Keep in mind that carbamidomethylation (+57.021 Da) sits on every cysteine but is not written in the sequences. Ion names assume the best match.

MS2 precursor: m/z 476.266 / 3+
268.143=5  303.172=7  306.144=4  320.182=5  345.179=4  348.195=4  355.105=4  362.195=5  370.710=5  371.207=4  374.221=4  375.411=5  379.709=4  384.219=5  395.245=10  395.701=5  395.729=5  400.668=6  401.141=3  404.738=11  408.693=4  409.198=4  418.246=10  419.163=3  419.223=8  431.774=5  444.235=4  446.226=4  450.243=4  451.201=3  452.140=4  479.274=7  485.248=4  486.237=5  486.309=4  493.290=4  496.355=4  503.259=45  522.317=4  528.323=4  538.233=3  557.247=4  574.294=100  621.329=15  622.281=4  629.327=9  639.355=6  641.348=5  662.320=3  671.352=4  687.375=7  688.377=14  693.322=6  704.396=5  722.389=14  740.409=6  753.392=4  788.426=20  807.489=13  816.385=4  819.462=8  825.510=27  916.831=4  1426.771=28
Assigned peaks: 268.143 b2-NH3 | 303.172 y2 | 320.182 b5²⁺ | 362.195 b6-NH3²⁺ | 370.710 b6²⁺ | 374.221 y3 | 395.245 b3-H2O | 418.246 b7-H2O²⁺ | 485.248 y4-H2O | 486.237 y4-NH3 | 493.290 b4-NH3 | 503.259 y4 | 574.294 y5 | 639.355 b5 | 641.348 y11-NH3²⁺ | 687.375 y6 | 722.389 b6-H2O | 740.409 b6 | 788.426 y7 | 1426.771 precursor
First choice: QRKPETIAEAQR
Estimated confidence: high, 99%
Modified residues: none | Elemental formula: C59H103N21O20 | Theoretical neutral mass: 1425.7688 Da | Matched intensity: 53% | Species: Brucella abortus | Measured neutral mass: 1425.776 Da

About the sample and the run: The sample was prepared from Brucella abortus. Sample conditions: material: cell lysate; extract: Strep-tag affinity pull-down of MpcA (MagStrep XT beads). Digestion enzyme: trypsin. The mass spectrometer used for acquisition was timsTOF Pro.